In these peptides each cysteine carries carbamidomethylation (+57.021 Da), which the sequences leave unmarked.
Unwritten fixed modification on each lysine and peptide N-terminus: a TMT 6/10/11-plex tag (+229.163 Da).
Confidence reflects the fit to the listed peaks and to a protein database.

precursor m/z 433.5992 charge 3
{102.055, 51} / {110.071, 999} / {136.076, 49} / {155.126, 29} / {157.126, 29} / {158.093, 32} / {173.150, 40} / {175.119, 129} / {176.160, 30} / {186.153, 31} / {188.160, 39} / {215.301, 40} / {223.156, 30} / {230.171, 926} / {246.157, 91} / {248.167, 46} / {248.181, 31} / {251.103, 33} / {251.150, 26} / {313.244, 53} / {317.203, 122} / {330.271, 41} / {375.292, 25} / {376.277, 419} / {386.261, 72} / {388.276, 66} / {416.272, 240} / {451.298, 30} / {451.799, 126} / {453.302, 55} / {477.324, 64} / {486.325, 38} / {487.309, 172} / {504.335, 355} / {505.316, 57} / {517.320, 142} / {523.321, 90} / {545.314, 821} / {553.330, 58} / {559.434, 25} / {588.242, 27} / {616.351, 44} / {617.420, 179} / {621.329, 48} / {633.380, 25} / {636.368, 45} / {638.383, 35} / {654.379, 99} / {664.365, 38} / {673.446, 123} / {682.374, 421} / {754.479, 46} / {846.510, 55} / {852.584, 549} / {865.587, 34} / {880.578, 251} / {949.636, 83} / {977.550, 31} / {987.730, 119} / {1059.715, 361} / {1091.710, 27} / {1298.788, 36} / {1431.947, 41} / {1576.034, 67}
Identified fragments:
imm. H: 110.071
whole tag: 230.171
b3: 545.314
b4: 682.374
y1: 376.277
y2: 504.335
b2: 416.272
y3: 617.420
y2-NH3: 487.309
a3: 517.320
b1: 317.203
a4: 654.379
a2: 388.276
imm. E: 102.055
y4: 754.479
b4-H2O: 664.365
y2-H2O: 486.325
parent: 1298.788
int. HL-CO: 223.156
int. HL: 251.150
Rank 1: SVEHLQK
Probability correct: 99%
Elemental formula: C52[13C]8H101N13[15N]2O16; Error: -0.2 ppm; Bond coverage: 6 of 6; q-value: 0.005; Protein's organism: Homo sapiens; Measured neutral mass: 1297.776 Da; Order taken from the database: none

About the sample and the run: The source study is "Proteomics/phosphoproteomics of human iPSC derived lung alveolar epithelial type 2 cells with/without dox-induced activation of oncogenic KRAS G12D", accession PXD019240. Organism of origin: Homo sapiens. Protein digestion was performed with trypsin. Instrument used: Q Exactive HF-X. The peak lists were processed by MaxQuant, which moves fragments of known charge to their 1+ m/z.